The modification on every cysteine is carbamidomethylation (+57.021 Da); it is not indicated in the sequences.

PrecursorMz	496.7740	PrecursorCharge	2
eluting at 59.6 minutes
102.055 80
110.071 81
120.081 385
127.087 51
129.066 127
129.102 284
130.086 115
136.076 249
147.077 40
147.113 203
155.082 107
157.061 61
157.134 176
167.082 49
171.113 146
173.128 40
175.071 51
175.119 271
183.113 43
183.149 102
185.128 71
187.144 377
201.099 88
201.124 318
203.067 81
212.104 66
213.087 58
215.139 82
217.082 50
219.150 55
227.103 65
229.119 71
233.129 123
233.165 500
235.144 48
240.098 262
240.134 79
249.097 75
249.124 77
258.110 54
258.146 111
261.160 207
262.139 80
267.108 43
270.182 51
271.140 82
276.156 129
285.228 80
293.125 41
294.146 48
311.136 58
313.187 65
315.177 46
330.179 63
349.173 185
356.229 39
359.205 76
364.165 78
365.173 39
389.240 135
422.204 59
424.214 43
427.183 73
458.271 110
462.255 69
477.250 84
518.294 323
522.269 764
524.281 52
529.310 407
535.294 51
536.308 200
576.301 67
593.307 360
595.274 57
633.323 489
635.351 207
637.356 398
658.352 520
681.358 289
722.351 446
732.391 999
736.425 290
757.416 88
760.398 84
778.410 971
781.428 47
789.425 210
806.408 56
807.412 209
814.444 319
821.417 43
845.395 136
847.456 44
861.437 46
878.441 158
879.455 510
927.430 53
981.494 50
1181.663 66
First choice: IFVGNLSDK
Confidence: 0.99
Mods: none
Elemental formula: C45H73N11O14
Theoretical neutral mass: 991.5338 Da
Matched intensity: 26%
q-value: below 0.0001
Measured neutral mass: 991.533 Da
Stretches of unproven order: none
Fragment annotation: y1+ (147.113), y2+ (262.139), y3+ (349.173), y4+ (462.255), y5+ (576.301), y6+ (633.323), y7+ (732.391), y8+ (879.455), b2+ (261.160), y1-H2O+ (129.102), y1-NH3+ (130.086), y8-H2O+ (861.437), a2+ (233.165), internal-VGN (271.140), immonium F (120.081)

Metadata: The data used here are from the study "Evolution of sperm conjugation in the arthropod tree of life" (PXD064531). Sample conditions: organism: Cuerna striata; material: spermatostyles (pooled from several males); extract: SDS-PAGE gel slice, in-gel tryptic digest; fraction: gel slice 2. Cleaved with trypsin. The peptides were measured on Orbitrap Fusion Lumos.